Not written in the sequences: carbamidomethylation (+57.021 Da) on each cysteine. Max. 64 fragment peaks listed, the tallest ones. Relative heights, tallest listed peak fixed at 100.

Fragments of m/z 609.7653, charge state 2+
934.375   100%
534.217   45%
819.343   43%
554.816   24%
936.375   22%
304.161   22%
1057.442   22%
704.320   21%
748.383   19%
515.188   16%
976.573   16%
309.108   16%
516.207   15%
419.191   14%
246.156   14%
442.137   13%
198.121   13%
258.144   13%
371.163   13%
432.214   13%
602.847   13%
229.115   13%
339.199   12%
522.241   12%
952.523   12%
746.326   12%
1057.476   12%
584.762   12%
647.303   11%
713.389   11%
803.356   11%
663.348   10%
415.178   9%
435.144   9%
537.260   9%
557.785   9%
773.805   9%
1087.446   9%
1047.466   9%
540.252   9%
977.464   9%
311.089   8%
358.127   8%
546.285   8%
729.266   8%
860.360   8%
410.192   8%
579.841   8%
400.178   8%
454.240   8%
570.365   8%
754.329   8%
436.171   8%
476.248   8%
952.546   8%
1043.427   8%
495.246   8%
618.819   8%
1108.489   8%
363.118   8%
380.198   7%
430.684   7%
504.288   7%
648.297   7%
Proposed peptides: unassigned
Measured neutral mass: 1217.516 Da

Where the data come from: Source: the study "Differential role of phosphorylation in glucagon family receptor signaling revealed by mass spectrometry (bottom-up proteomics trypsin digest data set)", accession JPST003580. Organism(s): Homo sapiens. Sample details: strain: FreeStyle 293-F; material: cells; treatment: biotinylated GCGR agonist; dose: 1 µM; time: 10 min. Digest: trypsin.